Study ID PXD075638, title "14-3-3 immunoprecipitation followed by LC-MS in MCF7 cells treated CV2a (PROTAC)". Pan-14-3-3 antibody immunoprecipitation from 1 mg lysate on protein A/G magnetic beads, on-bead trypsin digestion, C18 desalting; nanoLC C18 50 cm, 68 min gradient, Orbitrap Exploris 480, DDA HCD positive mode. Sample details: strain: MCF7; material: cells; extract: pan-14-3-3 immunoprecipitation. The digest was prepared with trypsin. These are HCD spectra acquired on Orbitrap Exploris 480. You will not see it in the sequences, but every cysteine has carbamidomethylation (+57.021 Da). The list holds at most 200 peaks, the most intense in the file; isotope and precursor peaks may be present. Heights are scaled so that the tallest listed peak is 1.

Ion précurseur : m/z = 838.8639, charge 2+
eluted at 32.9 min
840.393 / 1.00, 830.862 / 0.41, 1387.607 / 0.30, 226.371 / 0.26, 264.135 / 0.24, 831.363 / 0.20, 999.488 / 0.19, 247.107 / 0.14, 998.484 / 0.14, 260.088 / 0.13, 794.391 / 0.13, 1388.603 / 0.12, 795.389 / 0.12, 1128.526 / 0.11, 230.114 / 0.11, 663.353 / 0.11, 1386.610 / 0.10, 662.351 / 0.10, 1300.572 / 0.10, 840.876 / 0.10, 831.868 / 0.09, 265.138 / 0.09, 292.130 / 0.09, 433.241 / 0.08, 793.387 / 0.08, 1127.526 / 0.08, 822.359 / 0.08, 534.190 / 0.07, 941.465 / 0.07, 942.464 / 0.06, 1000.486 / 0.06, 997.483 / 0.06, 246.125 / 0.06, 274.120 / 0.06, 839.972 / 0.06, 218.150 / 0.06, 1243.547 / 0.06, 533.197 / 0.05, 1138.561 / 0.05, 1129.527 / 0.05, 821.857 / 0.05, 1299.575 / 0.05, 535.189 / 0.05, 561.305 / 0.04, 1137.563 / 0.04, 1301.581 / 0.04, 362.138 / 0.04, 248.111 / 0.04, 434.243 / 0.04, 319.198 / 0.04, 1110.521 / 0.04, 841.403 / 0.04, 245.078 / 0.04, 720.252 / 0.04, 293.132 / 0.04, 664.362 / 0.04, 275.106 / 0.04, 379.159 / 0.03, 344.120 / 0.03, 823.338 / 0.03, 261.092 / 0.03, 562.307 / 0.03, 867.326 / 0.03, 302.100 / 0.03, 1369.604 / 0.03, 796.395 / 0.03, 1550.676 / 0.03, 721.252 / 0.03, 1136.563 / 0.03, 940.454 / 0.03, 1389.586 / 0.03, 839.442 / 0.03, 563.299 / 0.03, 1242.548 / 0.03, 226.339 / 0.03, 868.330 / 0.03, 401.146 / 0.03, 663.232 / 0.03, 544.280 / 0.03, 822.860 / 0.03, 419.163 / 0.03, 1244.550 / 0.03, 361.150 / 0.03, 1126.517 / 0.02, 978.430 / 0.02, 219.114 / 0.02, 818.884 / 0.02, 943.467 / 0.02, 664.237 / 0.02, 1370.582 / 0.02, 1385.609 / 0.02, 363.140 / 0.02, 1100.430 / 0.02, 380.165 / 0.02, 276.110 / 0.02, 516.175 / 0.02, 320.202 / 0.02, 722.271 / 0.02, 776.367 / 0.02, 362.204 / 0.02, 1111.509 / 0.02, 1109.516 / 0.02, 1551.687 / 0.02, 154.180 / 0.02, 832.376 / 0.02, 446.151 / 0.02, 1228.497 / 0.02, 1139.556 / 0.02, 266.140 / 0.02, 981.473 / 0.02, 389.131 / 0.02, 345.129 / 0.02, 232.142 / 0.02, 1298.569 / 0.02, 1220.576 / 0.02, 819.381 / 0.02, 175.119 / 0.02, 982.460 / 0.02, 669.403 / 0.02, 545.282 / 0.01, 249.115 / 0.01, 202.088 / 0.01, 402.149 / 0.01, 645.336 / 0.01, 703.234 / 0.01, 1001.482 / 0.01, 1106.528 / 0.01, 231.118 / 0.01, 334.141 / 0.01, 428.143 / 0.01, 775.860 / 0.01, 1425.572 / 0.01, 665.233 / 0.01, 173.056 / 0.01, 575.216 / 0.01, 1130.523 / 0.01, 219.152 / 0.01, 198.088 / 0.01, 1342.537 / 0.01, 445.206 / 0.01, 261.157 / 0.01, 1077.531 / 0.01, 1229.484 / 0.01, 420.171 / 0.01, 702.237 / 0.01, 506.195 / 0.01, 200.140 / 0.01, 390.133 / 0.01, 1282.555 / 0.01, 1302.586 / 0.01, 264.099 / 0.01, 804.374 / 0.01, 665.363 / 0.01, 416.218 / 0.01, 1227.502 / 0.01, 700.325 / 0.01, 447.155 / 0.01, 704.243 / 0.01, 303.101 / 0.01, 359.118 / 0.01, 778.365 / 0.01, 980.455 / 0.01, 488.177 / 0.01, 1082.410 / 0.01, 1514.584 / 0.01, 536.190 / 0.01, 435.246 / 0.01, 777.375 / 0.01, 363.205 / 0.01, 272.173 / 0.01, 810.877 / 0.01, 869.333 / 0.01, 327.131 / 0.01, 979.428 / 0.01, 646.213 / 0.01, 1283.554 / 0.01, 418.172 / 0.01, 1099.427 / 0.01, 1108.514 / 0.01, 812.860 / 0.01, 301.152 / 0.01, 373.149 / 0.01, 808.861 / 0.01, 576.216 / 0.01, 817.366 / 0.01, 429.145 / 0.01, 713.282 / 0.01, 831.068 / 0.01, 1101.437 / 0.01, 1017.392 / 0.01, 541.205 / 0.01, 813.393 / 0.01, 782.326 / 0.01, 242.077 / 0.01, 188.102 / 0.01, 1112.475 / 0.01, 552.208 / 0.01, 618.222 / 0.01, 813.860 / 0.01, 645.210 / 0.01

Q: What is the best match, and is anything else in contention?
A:
1) QYSGDEGFMTQNTAK - 99%

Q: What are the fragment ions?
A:
y2-H2O: 200.140
y2: 218.150
y2 isotope: 219.152
internal-SGD-H2O: 242.077
internal-SGD: 260.088
internal-SGD isotope: 261.092
a2: 264.135
a2 isotope: 265.138
a2 2nd isotope: 266.140
b2-H2O: 274.120
b2-NH3: 275.106
b2: 292.130
b2 isotope: 293.132
internal-GDE: 302.100
internal-GDE isotope: 303.101
y3: 319.198
y3 isotope: 320.202
internal-EGF: 334.141
internal-GDEG: 359.118
b3-H2O: 361.150
b3-NH3: 362.138
b3-NH3 isotope: 363.140
b3: 379.159
internal-FMT: 380.165
internal-SGDE: 389.131
y4-NH3: 416.218
b4-H2O: 418.172
b4-NH3: 419.163
y4: 433.241
y4 isotope: 434.243
y4 2nd isotope: 435.246
internal-TQNT: 445.206
b5-H2O: 533.197
b5-NH3: 534.190
b5-NH3 isotope: 535.189
b5-NH3 2nd isotope: 536.190
y5-NH3: 544.280
y5-NH3 isotope: 545.282
y5: 561.305
y5 isotope: 562.307
y6: 662.351
b6-NH3: 663.232
b6-NH3 isotope: 664.237
b7-NH3: 720.252
b7-NH3 isotope: 721.252
y7-NH3: 776.367
y7-NH3 isotope: 777.375
y7: 793.387
b8-NH3: 867.326
b8-NH3 isotope: 868.330
b8-NH3 2nd isotope: 869.333
y8: 940.454
y9-NH3: 980.455
y9: 997.483
b10-NH3: 1099.427
y10-H2O: 1108.514
y10-NH3: 1109.516
y10: 1126.517
y12: 1298.569
y13: 1385.609

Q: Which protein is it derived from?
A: Unconventional myosin-Vb (MYO5B, Q9ULV0), residues 1562 to 1576.